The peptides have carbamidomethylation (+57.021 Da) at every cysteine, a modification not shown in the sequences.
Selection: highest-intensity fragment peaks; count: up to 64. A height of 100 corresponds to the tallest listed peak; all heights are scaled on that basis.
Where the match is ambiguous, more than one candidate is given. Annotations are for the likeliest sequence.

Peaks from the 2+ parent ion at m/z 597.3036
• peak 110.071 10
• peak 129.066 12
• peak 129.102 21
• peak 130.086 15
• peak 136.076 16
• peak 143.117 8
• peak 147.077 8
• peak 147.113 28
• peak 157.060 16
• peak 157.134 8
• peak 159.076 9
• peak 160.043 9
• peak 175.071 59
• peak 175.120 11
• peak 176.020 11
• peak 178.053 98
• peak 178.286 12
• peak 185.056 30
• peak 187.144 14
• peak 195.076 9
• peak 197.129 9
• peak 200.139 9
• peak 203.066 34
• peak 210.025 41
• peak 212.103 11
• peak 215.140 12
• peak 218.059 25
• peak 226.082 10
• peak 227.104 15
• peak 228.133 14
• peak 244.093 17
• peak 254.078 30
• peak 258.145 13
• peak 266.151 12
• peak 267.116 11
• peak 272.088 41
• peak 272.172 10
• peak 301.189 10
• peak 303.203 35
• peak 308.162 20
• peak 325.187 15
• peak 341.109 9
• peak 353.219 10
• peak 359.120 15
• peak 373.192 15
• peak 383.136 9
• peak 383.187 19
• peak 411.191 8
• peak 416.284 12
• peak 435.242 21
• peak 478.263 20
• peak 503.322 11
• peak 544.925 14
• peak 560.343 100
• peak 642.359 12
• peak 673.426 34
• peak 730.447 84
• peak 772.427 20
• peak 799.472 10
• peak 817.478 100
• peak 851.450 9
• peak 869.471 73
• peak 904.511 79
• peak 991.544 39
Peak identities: 147.113 y1 +K, 303.203 y3 +GV, 416.284 y4 +I, 503.322 y5 +S, 560.343 y6 +G, 673.426 y7 +L, 730.447 y8 +G, 817.478 y9 +S, 904.511 y10 +S, 991.544 y11 +S, 203.066 b2 +DS, 129.102 y1-H2O, 130.086 y1-NH3, 799.472 y9-H2O, 185.056 b2-H2O, 272.088 b3-H2O, 359.120 b4-H2O, 175.071 a2, 228.133 GLG internal, 258.145 SGL internal
Sequences that fit:
* DSSSSGLGSIGVK	0.99
Elemental formula: C48H84N14O21; Theoretical neutral mass: 1192.5935 Da; Explained intensity: 51%; Bonds covered: 10 of 12; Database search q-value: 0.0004

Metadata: The sample is from Mus musculus. Proteins were digested with trypsin. The instrument was Orbitrap Fusion Lumos. Note that fragments of known charge are reported as if singly charged.